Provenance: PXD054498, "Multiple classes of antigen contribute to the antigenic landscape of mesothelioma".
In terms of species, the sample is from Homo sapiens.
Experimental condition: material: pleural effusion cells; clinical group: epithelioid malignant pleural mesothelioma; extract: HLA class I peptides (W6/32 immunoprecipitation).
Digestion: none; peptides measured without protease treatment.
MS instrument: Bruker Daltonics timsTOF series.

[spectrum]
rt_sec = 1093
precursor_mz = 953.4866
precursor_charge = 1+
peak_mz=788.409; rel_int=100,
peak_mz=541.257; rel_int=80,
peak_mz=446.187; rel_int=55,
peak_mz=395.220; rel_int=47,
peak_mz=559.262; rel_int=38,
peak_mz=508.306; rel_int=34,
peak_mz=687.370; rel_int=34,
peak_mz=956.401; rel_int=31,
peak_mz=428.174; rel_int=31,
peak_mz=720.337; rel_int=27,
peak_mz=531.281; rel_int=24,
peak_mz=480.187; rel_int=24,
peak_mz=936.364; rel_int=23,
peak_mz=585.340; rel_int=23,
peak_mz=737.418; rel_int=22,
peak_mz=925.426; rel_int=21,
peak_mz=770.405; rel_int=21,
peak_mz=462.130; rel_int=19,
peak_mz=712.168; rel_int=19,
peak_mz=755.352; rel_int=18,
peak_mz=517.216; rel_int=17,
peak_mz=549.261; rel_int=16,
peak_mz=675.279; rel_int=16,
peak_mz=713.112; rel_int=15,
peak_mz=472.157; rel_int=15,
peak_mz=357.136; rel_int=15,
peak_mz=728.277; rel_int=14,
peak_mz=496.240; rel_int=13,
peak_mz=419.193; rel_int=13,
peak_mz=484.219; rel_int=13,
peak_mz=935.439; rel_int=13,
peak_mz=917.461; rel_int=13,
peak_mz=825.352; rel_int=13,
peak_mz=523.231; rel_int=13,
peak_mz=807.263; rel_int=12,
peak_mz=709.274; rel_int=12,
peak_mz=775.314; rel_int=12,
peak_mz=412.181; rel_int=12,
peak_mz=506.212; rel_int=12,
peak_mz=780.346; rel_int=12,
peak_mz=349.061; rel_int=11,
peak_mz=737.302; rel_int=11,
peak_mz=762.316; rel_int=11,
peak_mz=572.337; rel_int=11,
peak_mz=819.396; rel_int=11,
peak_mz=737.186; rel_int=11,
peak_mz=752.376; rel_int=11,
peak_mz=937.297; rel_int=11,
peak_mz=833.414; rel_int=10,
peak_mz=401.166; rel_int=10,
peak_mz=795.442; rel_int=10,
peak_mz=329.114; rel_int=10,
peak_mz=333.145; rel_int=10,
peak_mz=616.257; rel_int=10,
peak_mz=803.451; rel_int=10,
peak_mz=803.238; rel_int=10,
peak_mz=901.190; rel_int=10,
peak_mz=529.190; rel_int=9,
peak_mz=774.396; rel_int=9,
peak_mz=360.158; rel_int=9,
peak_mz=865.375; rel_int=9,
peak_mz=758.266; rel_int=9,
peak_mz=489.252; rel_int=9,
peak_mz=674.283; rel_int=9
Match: SETGALKTF (high)
Modifications: none | Chemical formula: C42H68N10O15 | Precursor error: -7.6 ppm | Explained intensity: 42% | Protein match: AP-2 complex subunit mu (AP2M1, Q96CW1) | Residues: 124-132 | Order taken from the database: S1-E2, T3-A5
Fragment assignments: 357.136 (b4-H2O) | 395.220 (y3) | 428.174 (b5-H2O) | 446.187 (b5) | 508.306 (y4) | 531.281 (a6) | 541.257 (b6-H2O) | 559.262 (b6) | 687.370 (b7) | 737.418 (y7) | 770.405 (b8-H2O) | 788.409 (b8)